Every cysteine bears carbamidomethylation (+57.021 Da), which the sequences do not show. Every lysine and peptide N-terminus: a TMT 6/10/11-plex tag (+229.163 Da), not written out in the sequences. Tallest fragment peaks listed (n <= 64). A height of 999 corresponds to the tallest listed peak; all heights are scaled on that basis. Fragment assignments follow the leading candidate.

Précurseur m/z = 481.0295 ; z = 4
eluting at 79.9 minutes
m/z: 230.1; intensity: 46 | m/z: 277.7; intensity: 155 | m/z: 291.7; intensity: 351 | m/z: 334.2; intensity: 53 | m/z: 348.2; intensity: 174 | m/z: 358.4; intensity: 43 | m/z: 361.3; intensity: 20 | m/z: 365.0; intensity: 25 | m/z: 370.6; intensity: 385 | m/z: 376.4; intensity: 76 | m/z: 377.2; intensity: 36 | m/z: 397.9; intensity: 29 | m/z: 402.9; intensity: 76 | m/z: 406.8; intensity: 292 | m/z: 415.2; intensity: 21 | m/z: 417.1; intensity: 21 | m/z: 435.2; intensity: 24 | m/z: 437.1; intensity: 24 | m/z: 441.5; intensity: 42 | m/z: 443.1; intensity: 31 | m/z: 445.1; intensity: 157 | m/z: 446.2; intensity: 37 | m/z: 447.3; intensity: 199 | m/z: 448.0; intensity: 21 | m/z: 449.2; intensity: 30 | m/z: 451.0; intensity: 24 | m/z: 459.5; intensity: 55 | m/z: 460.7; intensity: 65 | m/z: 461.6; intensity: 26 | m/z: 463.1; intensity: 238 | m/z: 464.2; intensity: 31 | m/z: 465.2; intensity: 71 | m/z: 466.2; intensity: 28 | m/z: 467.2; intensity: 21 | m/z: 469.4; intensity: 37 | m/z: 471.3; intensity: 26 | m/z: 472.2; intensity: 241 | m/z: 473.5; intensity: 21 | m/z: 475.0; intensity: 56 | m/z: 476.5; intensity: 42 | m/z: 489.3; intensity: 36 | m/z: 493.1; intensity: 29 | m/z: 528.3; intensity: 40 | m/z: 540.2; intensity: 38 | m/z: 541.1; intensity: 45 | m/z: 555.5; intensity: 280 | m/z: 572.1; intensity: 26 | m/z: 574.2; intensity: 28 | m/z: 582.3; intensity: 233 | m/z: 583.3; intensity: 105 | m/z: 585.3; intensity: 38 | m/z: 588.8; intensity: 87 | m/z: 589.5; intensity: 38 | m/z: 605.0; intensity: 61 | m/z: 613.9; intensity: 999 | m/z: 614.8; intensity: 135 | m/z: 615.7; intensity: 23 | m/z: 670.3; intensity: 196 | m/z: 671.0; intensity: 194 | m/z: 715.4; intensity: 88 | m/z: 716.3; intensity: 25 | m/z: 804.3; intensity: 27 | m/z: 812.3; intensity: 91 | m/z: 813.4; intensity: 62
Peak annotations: b3^2 = 291.7 | b4^2 = 348.2 | b6^3 = 370.6 | y7^2 = 406.8 | b2 = 445.1 | b2 13C = 446.2 | y10^3 = 447.3 | y4-17 = 472.2 | y4 = 489.3 | b6^2 = 555.5 | b3 = 582.3 | b3 13C = 583.3 | y9^2 = 613.9 | y10^2 = 670.3 | y6 = 715.4 | y6 13C = 716.3 | y7 = 812.3
Interpretation: SQHLGKPPEVTNR [very strong, 99%]
PTMs: only the fixed ones
Intensity explained: 62%
Bonds covered: 6 of 12
Protein: Coatomer subunit epsilon (Cope, A6KA59)
Peptide ends: one end was not made by the enzyme
Residues whose order the peaks leave open: S1-Q2, G5-K6, P8-E9, V10-R13

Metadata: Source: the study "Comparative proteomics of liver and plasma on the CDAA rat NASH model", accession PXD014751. Organism: Rattus norvegicus. Experimental condition: strain: Han Wistar (RjHan:WI); time: 12 weeks on diet; diet: CDAA and CSAA animals mixed in one TMT plex. Enzyme used for proteolysis: trypsin. Run on Orbitrap Fusion Lumos, fragmented with CID. Low-resolution MS/MS; allow 0.5 m/z on fragment masses.